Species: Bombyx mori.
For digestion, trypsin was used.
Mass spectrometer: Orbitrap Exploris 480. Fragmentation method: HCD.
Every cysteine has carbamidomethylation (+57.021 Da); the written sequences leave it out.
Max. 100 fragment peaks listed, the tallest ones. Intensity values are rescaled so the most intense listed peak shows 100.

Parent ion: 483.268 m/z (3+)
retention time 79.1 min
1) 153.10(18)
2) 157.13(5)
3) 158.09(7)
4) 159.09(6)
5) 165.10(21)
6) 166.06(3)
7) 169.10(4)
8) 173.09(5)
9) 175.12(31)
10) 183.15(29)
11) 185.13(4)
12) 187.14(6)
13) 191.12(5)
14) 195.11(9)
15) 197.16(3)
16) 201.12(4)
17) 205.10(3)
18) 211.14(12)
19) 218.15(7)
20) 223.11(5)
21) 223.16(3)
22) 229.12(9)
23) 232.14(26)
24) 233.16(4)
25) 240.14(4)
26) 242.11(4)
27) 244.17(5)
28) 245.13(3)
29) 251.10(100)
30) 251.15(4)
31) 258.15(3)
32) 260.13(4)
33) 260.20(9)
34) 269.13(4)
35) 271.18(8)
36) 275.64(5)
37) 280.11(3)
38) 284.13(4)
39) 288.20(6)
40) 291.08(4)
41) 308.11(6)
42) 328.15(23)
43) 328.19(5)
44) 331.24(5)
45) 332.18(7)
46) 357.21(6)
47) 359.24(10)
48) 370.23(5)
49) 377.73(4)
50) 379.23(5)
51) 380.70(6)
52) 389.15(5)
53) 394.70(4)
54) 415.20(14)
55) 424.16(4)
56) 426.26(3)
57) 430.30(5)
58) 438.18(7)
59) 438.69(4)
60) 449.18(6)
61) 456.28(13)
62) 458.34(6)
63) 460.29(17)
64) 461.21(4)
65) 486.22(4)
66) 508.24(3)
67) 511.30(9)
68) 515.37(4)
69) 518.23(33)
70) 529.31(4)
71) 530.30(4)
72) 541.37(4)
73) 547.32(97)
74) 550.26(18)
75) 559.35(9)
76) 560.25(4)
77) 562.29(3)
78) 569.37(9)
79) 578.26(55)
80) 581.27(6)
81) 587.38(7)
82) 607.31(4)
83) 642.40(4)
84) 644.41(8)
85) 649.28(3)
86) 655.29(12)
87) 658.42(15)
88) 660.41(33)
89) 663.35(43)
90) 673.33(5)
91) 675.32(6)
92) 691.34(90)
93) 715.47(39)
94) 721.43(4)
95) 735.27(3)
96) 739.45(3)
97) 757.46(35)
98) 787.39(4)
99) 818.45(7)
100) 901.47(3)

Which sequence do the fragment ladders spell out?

The precursor ion at m/z 483.268 carries charge 3+, so its neutral mass is 1446.782 Da.

y series from the C-terminal end, starting value H2O + H+ (19.018):
y1 175.12: +156.10 = R
y2 288.20: +113.08 = L/I
y3 359.24: +71.04 = A
y4 460.29: +101.05 = T
y5 547.32: +87.03 = S
y6 660.41: +113.09 = L/I
y7 757.46: +97.05 = P
What is left from the last y ion to MH+: 690.33 = a gap of unknown composition

In the b series, reading runs from the N-terminus and begins at a proton (1.007):
b 415.20: +414.19 = a gap of unknown composition
b 578.26: +163.06 = Y
b 691.34: +113.08 = L/I
b 901.47: +210.13 = a gap, perhaps L/I + P

The steps fix [414.19]YLPLSTALR, where a mass stands for residues that they leave open. I and L are not distinguished.

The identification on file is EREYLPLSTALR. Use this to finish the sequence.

414.19 = ERE (calculated 414.186)
Its calculated mass is 1446.783 Da, and the precursor gives 1446.782.

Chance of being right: 99%
Identified fragments: 175.12 (y1); 288.20 (y2); 359.24 (y3); 460.29 (y4); 547.32 (y5); 660.41 (y6); 757.46 (y7); 379.23 (y7(2+)); 415.20 (b3); 578.26 (b4); 691.34 (b5); 394.70 (b6(2+)); 901.47 (b7); 158.09 (y1-NH3); 271.18 (y2-NH3); 529.31 (y5-H2O); 530.30 (y5-NH3); 642.40 (y6-H2O); 739.45 (y7-H2O); 370.23 (y7-H2O(2+)); 269.13 (b2-NH3); 560.25 (b4-H2O); 673.33 (b5-H2O); 550.26 (a4); 663.35 (a5); 242.11 (int STA-H2O); 260.13 (int STA)
Likely also present: FCVEVLAK (2+), giving 218.15 (y2); 308.11 (b2); 331.24 (y3); 430.30 (y4); 559.35 (y5); 658.42 (y6); 818.45 (y7)